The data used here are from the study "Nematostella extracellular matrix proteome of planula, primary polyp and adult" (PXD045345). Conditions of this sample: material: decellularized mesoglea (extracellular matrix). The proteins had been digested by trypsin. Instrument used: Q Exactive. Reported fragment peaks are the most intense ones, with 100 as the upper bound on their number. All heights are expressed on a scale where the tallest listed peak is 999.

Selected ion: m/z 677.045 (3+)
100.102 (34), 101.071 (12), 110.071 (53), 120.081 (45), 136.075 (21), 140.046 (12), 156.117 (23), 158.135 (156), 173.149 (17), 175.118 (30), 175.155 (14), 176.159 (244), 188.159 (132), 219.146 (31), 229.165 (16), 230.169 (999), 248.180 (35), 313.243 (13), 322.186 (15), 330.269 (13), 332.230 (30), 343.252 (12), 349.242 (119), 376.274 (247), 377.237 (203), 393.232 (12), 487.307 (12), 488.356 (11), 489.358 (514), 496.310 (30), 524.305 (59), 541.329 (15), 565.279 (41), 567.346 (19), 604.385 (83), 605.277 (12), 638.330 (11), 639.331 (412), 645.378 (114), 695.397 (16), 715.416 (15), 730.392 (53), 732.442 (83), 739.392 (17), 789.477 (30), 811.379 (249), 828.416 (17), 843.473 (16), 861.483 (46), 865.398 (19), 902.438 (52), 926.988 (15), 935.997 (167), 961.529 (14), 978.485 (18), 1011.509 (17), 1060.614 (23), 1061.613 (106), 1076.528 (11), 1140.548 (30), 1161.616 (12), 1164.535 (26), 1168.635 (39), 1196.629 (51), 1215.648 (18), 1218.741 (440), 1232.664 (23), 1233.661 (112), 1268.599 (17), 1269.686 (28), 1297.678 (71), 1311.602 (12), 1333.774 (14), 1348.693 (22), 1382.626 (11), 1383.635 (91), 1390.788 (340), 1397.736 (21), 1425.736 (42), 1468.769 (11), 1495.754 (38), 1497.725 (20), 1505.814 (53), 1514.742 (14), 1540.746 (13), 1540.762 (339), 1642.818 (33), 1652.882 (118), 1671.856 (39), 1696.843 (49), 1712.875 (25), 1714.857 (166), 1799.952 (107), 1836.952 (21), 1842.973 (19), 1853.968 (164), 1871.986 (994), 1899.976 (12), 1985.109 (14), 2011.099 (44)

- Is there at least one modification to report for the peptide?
  Yes, the peptide bears a TMT 6/10/11-plex tag on the N-terminus, a TMT 6/10/11-plex tag on K6 and a TMT 6/10/11-plex tag on K11.

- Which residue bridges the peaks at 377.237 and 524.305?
  gap=147.068; residue=phenylalanine (F); residue mass=147.068

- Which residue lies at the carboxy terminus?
  K = lysine.

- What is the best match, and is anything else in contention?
  [TMT6plex]-FFDGDK[TMT6plex]EQDLK[TMT6plex]
Confidence: 0.99

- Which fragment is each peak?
  immonium Q at 101.071; immonium F at 120.081; whole tag at 230.169; a1+ at 349.242; y1+ at 376.274; b1+ at 377.237; int(K[TMT6plex]E) at 487.307; y2+ at 489.358; a2+ at 496.310; b2+ at 524.305; y3+ at 604.385; b3+ at 639.331; y4-NH3+ at 715.416; int(DK[TMT6plex]EQ) at 730.392; y4+ at 732.442; b5+ at 811.379; y5-H2O+ at 843.473; y5+ at 861.483; b6+ at 1168.635; y6+ at 1218.741; a7+ at 1269.686; b7+ at 1297.678; y7+ at 1333.774; y8+ at 1390.788; a8+ at 1397.736; b8+ at 1425.736; y9+ at 1505.814; b9+ at 1540.762; y10+ at 1652.882

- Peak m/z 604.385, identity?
  It is y3+ at m/z 604.385: the last 3 residues (DLK), charge 1+.

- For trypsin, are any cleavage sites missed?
  The peptide has 1, after K6.

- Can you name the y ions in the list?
  y1, y2, y3, y4, y5, y6, y7, y8, y9 and y10.

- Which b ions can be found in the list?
  b1, b2, b3, b5, b6, b7, b8 and b9.